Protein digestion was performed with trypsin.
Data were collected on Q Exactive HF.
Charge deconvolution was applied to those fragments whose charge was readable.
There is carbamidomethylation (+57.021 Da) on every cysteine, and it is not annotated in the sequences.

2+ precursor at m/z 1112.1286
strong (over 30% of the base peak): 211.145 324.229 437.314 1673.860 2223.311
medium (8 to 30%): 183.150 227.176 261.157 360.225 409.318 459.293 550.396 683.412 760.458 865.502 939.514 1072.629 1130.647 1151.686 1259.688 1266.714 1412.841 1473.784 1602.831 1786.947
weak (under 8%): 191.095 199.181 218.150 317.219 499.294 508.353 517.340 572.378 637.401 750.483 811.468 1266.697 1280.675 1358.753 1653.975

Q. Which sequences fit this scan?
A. PLLIIAEDVEGEALSTLVVNK (0.99)

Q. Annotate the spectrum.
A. {"a2": 183.150, "LL-CO internal": 199.181, "b2": 211.145, "LL internal": 227.176, "y2": 261.157, "b3": 324.229, "y3": 360.225, "a4": 409.318, "b4": 437.314, "y4": 459.293, "b5": 550.396, "y5": 572.378, "b7": 750.483, "y7": 760.458, "b8": 865.502, "y11": 1130.647, "y12": 1259.688, "y13": 1358.753, "y14": 1473.784, "y15": 1602.831, "y16": 1673.860, "y17": 1786.947}

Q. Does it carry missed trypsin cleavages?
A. None.

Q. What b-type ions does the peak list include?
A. b2, b3, b4, b5, b7 and b8.